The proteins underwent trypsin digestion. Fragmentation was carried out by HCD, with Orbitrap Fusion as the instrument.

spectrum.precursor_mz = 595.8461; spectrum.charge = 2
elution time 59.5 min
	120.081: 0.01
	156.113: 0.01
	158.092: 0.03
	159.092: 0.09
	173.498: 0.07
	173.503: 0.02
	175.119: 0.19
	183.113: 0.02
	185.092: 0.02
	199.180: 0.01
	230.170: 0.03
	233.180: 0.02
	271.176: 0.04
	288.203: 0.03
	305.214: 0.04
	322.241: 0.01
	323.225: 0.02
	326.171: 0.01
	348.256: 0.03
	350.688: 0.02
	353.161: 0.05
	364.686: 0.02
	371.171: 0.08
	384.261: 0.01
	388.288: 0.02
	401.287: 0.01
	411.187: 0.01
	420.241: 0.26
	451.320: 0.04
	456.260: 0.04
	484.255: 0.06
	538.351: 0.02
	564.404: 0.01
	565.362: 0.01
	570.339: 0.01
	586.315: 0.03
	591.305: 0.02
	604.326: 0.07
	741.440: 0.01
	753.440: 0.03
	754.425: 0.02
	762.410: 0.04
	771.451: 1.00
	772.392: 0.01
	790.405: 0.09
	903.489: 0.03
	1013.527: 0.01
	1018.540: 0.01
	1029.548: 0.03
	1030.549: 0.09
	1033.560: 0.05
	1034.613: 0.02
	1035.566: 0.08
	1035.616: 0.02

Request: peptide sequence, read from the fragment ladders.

The neutral mass is 1189.678 Da for the 2+ precursor at m/z 595.8461.

The y-ion series, read from the C-terminus, with a start of 19.018 (water plus a proton):
y1 175.119: +156.101 = R
y2 288.203: +113.084 = L/I
y3 401.287: +113.084 = L/I
y? 771.451: +370.164 = an unread stretch
From the final y ion to the full peptide (MH+): 419.23 = D with the terminal +304.21

b series | from N-terminus | start H+ (1.007):
b1 420.241: +419.234 = D with the terminal +304.21
b3 604.326: +184.085 = possibly P + S (order not shown)
b4 790.405: +186.079 = W
b5 903.489: +113.084 = L/I
(MH+ - H2O) less the final b ion: 269.19 = possibly L/I + R (order not shown)

These steps get as far as (tmtpro)-D[gap 184.085]WLLR, leaving the gaps open. L stands for leucine or isoleucine, which have the same mass.

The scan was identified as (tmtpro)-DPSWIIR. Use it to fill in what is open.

184.085 Da is PS, whose residues add up to 184.085.
Peptide mass: 1189.678 Da (calculated).

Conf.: 99%
Fragment matches:
175.119  y(1)
288.203  y(2)
401.287  y(3)
771.451  y(6)
420.241  b(1)
604.326  b(3)
790.405  b(4)
903.489  b(5)
158.092  y(1)-NH3
271.176  y(2)-NH3
384.261  y(3)-NH3
570.339  y(4)-NH3
753.440  y(6)-H2O
754.425  y(6)-NH3
586.315  b(3)-H2O
772.392  b(4)-H2O
762.410  a(4)
185.092  internal PS
353.161  internal PSW-H2O
371.171  internal PSW
484.255  internal PSWI
159.092  Imm-W
305.214  cleaved tag